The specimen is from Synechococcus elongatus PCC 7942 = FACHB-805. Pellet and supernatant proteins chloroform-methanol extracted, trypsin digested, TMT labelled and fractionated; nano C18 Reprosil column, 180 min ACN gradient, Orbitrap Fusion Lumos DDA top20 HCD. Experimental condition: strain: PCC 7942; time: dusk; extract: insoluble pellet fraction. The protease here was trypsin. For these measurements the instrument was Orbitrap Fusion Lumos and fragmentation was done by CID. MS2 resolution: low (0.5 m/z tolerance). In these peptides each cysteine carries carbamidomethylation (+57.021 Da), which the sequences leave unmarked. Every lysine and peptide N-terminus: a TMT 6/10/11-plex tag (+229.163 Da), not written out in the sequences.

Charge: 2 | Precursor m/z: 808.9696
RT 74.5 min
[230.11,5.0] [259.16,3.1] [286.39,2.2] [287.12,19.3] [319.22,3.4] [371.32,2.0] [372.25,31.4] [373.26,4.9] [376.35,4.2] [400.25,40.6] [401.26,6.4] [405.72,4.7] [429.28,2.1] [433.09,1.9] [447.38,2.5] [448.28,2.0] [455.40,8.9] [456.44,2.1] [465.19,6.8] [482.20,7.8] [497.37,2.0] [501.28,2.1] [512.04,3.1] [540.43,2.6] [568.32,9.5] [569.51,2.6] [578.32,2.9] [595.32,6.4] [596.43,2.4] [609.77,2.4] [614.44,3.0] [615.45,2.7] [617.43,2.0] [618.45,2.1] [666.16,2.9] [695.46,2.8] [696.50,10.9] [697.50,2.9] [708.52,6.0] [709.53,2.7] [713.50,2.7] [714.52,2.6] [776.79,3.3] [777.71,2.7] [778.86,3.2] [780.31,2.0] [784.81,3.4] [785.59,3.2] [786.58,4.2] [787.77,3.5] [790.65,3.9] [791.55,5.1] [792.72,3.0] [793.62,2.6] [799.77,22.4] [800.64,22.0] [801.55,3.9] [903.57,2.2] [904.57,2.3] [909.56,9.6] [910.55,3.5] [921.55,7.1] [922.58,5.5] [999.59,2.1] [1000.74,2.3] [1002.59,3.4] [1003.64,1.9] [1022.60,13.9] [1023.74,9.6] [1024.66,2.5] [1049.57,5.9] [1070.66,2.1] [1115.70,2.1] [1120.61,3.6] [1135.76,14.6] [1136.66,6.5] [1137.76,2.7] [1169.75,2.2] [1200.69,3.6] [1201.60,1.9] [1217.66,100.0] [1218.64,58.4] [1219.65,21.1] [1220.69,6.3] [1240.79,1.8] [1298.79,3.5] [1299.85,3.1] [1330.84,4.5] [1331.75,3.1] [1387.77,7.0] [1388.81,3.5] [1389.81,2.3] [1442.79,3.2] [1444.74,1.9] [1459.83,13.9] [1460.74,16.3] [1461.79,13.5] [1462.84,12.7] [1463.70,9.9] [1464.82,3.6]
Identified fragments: 319.22 is y3 | 482.20 is y4 | 595.32 is y5 | 921.55 is y8 | 1049.57 is y9 | 1120.61 is y10 | 1217.66 is y11 | 287.12 is b1 | 400.25 is b2 | 497.37 is b3 | 568.32 is b4 | 696.50 is b5 | 909.56 is b7 | 1022.60 is b8 | 1135.76 is b9 | 1298.79 is b10 | 1442.79 is b12 | 465.19 is y4-NH3 | 578.32 is y5-NH3 | 903.57 is y8-H2O | 904.57 is y8-NH3 | 1200.69 is y11-NH3 | 259.16 is a1 | 372.25 is a2 | 540.43 is a4 | 799.77 is precursor-H2O++ | 401.26 is b2 iso1 | 569.51 is b4 iso1 | 596.43 is y5 iso1 | 697.50 is b5 iso1 | 910.55 is b7 iso1 | 1023.74 is b8 iso1 | 1136.66 is b9 iso1 | 1201.60 is y11-NH3 iso1 | 1218.64 is y11 iso1 | 1299.85 is b10 iso1
Candidate peptides:
1) GLPAQNVLLYGSR	99%
Molecular formula: C70[13C]4H122N19[15N]O20
Matched intensity: 60%
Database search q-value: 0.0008
Protein match: ATPase (Synpcc7942_0255, Q31RN2)
Residues: 219-231
Neutral mass: 1615.925 Da
Specificity: one end was not made by the enzyme
Order taken from the database: N6-V7, G11-S12